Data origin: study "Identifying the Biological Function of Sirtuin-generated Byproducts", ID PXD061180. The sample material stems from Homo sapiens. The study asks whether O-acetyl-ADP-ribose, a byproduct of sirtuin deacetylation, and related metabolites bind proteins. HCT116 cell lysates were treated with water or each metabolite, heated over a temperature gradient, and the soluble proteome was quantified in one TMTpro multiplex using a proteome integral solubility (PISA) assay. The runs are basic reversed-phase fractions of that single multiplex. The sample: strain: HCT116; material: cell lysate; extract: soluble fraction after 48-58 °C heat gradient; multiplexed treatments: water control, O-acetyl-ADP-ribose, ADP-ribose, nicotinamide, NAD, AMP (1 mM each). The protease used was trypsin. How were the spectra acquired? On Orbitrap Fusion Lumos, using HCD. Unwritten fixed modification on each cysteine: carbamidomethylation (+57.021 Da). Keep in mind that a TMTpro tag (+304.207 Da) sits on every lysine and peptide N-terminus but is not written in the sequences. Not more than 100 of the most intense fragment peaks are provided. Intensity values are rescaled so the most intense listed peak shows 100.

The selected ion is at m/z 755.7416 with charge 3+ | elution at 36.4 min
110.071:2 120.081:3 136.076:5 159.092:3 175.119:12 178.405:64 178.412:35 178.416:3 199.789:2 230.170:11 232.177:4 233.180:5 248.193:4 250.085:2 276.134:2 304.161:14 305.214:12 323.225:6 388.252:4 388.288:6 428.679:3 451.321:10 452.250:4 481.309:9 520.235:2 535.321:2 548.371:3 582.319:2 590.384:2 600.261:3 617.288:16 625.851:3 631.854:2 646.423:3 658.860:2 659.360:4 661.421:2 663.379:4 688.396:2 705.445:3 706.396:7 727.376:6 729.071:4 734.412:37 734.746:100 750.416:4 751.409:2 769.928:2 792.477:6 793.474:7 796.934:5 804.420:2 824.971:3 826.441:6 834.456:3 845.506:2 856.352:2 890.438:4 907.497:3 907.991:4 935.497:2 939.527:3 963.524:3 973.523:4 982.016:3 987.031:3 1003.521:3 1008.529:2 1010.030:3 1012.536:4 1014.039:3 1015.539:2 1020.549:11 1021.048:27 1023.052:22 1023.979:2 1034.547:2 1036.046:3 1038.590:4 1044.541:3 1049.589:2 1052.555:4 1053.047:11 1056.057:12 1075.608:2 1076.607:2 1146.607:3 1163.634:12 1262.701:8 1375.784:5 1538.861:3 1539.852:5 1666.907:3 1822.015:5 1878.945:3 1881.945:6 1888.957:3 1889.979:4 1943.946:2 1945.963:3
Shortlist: {"M[Oxidation]FQYLVNKPSEER": 0.99}
Molecular formula: C89[13C]14H163N21[15N]4O29S
Calculated monoisotopic mass: 2264.2120 Da
Mass error: -4.0 ppm
Matched intensity: 28%
Bonds covered: 11 of 12
Protein match: Ribonucleoside-diphosphate reductase subunit M2 B (RRM2B, Q7LG56)
Protein positions: 238-250
Measured neutral mass: 2264.203 Da
Order taken from the database: S10-E11
Fragment ions: 120.08 -> F immonium, 136.08 -> Y immonium, 175.12 -> y1, 304.16 -> y2, 305.21 -> whole tag, 452.25 -> b1, 520.24 -> y4, 535.32 -> b2-CH4SO, 582.32 -> y7++, 600.26 -> y5-NH3, 617.29 -> y5, 631.85 -> y8++, 663.38 -> b3-CH4SO, 688.40 -> y9++, 727.38 -> b3, 734.41 -> precursor-CH4SO+++, 769.93 -> y10++, 824.97 -> b8++, 826.44 -> b4-CH4SO, 890.44 -> b4, 907.50 -> y12++, 907.99 -> y12++ M+1, 939.53 -> b5-CH4SO, 1003.52 -> b5, 1038.59 -> b6-CH4SO, 1049.59 -> y6, 1146.61 -> y7-NH3, 1163.63 -> y7, 1262.70 -> y8, 1375.78 -> y9, 1538.86 -> y10, 1666.91 -> y11